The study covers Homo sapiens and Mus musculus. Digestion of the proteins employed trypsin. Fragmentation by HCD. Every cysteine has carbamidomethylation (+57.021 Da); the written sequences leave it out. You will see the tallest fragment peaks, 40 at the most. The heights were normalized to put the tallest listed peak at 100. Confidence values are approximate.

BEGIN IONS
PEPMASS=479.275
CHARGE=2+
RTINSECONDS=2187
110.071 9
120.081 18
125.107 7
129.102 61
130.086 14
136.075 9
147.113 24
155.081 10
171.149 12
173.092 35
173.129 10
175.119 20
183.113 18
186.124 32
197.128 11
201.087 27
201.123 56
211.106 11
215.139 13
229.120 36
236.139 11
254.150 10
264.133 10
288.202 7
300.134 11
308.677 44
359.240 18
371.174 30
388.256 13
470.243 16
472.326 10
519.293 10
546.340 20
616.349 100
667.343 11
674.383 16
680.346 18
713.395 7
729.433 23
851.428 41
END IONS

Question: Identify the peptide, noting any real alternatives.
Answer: EVIPMAAVK
Match confidence: 99%

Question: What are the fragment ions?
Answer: 129.10 is y1-H2O; 130.09 is y1-NH3; 147.11 is y1; 201.12 is a2; 211.11 is b2-H2O; 229.12 is b2; 308.68 is y6^2+; 371.17 is int(PMAA); 388.26 is y4; 470.24 is int(PMAAV); 519.29 is y5; 616.35 is y6; 729.43 is y7

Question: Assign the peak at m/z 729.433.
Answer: At m/z 729.433: y7, corresponding to the last 7 residues (IPMAAVK), charge 1+.

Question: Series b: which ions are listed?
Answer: b2.

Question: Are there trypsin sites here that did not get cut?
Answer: Missed sites: 0.